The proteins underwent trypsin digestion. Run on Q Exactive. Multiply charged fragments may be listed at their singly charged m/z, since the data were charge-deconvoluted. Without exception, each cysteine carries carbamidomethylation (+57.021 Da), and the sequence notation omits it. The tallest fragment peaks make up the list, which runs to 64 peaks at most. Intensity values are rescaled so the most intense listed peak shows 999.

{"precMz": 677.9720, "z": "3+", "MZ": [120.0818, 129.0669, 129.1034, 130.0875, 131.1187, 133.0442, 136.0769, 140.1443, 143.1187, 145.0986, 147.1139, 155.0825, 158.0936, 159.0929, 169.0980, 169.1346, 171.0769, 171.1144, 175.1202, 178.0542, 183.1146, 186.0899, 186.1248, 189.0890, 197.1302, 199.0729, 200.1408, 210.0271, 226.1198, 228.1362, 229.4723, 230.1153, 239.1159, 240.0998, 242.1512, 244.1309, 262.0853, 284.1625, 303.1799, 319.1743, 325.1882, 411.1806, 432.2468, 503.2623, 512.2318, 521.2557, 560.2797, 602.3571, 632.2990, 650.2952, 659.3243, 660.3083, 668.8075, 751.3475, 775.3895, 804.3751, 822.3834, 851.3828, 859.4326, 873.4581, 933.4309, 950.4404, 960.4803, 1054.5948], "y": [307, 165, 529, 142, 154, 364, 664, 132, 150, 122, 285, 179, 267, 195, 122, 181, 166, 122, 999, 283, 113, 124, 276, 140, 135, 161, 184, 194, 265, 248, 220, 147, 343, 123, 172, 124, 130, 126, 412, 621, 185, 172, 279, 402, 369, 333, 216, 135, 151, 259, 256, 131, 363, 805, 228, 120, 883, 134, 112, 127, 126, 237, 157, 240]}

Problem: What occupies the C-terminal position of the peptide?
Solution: Arginine, i.e. R.

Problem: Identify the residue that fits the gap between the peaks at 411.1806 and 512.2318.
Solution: gap=101.0512; residue=threonine (T); residue mass=101.0477

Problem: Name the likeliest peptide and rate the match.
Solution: SWHTPLACEQATECSVR
Chance of being right: 99%

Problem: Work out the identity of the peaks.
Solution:
y1 175.1202
y4 521.2557
y5 650.2952
y6 751.3475
y7 822.3834
y8 950.4404
b3 411.1806
b4 512.2318
y1-NH3 158.0936
y7-H2O 804.3751
y8-NH3 933.4309
b7-H2O 775.3895
imm. C(cam) 133.0442
imm. W 159.0929

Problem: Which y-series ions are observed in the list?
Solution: y1, y4, y5, y6, y7 and y8.

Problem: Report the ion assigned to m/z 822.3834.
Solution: m/z 822.3834 is labelled y7, which refers to the last 7 residues (ATECSVR), charge 1+.